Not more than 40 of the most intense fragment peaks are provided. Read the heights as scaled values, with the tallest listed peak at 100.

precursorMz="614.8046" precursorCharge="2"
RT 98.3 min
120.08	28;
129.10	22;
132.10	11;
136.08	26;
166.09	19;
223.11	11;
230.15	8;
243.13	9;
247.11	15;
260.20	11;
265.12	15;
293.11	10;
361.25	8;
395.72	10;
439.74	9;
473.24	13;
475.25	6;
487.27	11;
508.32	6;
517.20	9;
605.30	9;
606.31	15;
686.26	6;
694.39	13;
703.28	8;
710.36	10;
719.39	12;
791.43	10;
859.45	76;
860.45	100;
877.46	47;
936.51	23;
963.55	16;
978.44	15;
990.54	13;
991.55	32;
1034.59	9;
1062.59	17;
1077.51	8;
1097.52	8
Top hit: EYNQWFTKL
Reliability: 99%
Modified residues: none | Formula: C59H81N13O16 | Calculated monoisotopic mass: 1227.5924 Da | Precursor mass error: +1.8 ppm | Share of listed intensity explained: 21% | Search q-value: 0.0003 | Precursor neutral mass: 1227.595 Da | Residues whose order the peaks leave open: E1-Y2, N3-Q4
Peak annotations:
* 120.08 = imm. F
* 132.10 = y1
* 136.08 = imm. Y
* 260.20 = y2
* 265.12 = a2
* 293.11 = b2
* 361.25 = y3
* 508.32 = y4
* 517.20 = b4-H2O
* 694.39 = y5
* 703.28 = b5-H2O

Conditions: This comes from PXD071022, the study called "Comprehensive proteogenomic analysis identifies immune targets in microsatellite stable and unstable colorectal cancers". The sample was sourced from Homo sapiens. Experimental condition: material: primary tumor tissue (large intestine); clinical group: colorectal adenocarcinoma; extract: HLA class I peptides (W6/32 immunoprecipitation). The spectra come from peptides that were not subjected to protease digestion. MS instrument: Orbitrap Ascend.